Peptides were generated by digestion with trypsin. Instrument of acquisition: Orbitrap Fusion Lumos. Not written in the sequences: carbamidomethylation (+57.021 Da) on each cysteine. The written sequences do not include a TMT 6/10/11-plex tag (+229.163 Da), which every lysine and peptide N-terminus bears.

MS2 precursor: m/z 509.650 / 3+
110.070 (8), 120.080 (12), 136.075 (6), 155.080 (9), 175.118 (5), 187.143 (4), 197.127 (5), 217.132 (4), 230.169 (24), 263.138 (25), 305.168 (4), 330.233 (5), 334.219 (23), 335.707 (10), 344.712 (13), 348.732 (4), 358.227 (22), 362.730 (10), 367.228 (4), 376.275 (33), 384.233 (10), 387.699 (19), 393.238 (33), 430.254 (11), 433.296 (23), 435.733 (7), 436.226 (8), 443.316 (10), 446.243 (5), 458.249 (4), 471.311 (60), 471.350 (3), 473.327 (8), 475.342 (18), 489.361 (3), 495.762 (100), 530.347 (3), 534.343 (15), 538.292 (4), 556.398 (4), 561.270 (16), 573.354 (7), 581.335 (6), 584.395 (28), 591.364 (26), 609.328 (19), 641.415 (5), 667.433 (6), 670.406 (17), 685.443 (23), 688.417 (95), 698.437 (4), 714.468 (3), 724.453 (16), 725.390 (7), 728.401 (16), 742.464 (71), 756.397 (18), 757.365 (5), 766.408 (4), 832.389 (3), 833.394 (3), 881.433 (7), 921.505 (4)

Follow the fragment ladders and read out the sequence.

The precursor ion at m/z 509.650 carries charge 3+, so its neutral mass is 1525.928 Da.

y ions: C-terminus first, starting mass water plus a proton (19.018):
y1 376.275: +357.257 = K(+229.16)
y2 433.296: +57.021 = G
y3 534.343: +101.047 = T
y4 591.364: +57.021 = G
y5 688.417: +97.053 = P
Final y -> MH+: 838.52 = a gap, not read here

b fragments, read from the N-terminus, starting with one proton (1.007):
b? 358.227: +357.220 = a gap consistent with Q, or A + G, after taking off the terminal +229.16
b? 471.311: +113.084 = L/I
b? 584.395: +113.084 = L/I
b? 685.443: +101.048 = T
b? 742.464: +57.021 = G

Joining the ladders at b 742.464 and y 688.417: 97.06 = P

What the steps support is [357.220]LLTGPPGTGK; they leave the rest open. L = Leu or Ile.

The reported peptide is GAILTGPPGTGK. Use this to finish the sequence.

[+229.1629]-GA weighs 357.222, for the gap of 357.220.
Total: 1525.923 Da calculated, 1525.928 Da from the precursor.

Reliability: firm, 99%
Matched peaks: [(155.08, "internal GP"), (230.17, "tag ion"), (330.23, "a2"), (335.71, "y5-18^2"), (344.71, "y5^2"), (358.23, "b2"), (376.28, "y1"), (384.23, "y6-18^2"), (393.24, "y6^2"), (433.30, "y2"), (443.32, "a3"), (471.31, "b3"), (534.34, "y3"), (556.40, "a4"), (573.35, "y4-18"), (584.40, "b4"), (591.36, "y4"), (667.43, "b5-18"), (670.41, "y5-18"), (685.44, "b5"), (688.42, "y5"), (714.47, "a6"), (724.45, "b6-18"), (742.46, "b6")]